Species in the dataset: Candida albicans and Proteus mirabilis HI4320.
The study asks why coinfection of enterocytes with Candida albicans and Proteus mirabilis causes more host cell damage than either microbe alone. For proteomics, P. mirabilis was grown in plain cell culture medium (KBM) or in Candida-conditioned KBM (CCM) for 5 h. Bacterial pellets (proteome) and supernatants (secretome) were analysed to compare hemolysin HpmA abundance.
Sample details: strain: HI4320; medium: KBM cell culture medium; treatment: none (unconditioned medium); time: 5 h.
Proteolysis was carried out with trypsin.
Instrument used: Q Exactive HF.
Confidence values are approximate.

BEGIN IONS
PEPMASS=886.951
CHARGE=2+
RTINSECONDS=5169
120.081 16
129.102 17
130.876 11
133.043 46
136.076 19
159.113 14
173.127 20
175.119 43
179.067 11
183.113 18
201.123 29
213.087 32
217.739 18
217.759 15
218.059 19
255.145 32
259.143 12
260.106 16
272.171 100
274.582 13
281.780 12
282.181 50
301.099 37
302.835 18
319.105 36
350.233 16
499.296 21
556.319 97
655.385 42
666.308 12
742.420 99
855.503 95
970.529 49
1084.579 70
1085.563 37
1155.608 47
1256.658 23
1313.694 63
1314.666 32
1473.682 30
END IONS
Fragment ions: 175.12 y1 +R, 272.17 y2 +P, 499.30 y5 +GAV, 556.32 y6 +G, 655.39 y7 +V, 742.42 y8 +S, 855.50 y9 +L, 970.53 y10 +D, 1084.58 y11 +N, 1155.61 y12 +A, 1256.66 y13 +T, 201.12 b2 +LS, 255.15 y2-NH3, 183.11 b2-H2O, 282.18 b3-H2O, 173.13 a2, 218.06 internal-C(cam)G, 260.11 internal-VC(cam), 319.11 internal-C(cam)GT, 133.04 immonium C(cam)
Sequences that fit:
* LSVC(cam)GTANDLSVGGAVPR, very high, 99%
Molecular formula: C73H125N23O26S
Monoisotopic mass: 1771.8887 Da
Bonds covered: 12 of 17
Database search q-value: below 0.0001
Organism: Proteus mirabilis
Order taken from the database: L1-S2, V3-G5, G14-V16